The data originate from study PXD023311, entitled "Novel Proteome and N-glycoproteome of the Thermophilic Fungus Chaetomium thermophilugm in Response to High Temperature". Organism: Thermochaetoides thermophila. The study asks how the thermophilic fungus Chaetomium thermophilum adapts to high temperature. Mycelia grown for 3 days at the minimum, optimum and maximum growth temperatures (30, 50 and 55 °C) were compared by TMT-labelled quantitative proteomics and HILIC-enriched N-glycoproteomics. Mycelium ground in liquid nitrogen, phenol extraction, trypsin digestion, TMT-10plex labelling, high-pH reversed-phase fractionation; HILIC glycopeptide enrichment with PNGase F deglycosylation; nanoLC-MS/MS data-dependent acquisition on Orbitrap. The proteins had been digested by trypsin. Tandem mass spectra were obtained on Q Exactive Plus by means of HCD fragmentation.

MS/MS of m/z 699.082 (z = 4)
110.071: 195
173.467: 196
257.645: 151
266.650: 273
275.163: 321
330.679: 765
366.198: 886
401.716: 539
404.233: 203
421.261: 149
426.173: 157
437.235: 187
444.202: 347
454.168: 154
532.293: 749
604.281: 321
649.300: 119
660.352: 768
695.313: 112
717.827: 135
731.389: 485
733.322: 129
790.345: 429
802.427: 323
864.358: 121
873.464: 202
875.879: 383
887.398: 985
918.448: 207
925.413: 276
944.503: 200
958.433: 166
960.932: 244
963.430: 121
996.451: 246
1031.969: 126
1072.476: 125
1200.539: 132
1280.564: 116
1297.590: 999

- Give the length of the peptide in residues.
  Residues: 26.

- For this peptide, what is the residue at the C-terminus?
  Arginine, i.e. R.

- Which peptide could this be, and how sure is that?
  (+229.16)-SSQQAAAAVSNDHPGANAPGESNNNR - very strong

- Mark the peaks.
  y5 604.281, y6 +E 733.322, y7 +G 790.345, y8 +P 887.398, y8++ 444.202, y9 +A 958.433, y10 +N 1072.476, y12 +GA 1200.539, y13 +P 1297.590, y13++ 649.300, y14++ +H 717.827, y17++ +SND 875.879, y18++ +V 925.413, y19++ +A 960.932, y20++ +A 996.451, y21++ +A 1031.969, b2 +(+229.16)-SS 404.233, b3 +Q 532.293, b4 +Q 660.352, b5 +A 731.389, b6 +A 802.427, b7 +A 873.464, b8 +A 944.503, b17++ 918.448, y13-NH3 1280.564, int(SNDH) 454.168, Imm-H 110.071

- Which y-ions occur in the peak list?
  y5, y6, y7, y8, y9, y10, y12, y13, y14, y17, y18, y19, y20 and y21.

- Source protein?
  EDC4-like protein pdc1 beta-propeller domain-containing protein (CTHT_0007720, G0RYS4, Chaetomium thermophilum), residues 1094 to 1119.

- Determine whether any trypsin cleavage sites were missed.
  Count: 0.